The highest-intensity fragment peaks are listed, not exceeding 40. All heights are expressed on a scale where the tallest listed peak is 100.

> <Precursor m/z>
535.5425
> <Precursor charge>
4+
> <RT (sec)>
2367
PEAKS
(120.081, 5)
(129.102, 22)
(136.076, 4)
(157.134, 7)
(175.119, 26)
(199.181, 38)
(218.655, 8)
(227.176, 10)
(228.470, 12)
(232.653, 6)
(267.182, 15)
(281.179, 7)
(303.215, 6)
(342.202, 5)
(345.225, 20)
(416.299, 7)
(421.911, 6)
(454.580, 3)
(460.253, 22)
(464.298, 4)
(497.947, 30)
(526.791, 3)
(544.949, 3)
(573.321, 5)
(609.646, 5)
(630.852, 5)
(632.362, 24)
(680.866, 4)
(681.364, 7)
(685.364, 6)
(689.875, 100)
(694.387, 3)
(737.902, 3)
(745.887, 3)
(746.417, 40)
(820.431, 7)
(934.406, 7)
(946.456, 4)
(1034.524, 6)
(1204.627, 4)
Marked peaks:
175.119,y1 +R
934.406,y8
544.949,y14+++
609.646,y16+++ +PP
157.134,a2
Proposed peptides:
  ALKPPHVILVHGEQNEMAR - 0.60
  something else - 0.40

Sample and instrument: Source species: Homo sapiens. Sample details: strain: HEK-293T; material: nuclear extract; extract: mNeonGreen-Trap immunoprecipitation. Digestion of the proteins employed trypsin. Spectra from Orbitrap Exploris 480, fragmentation method HCD.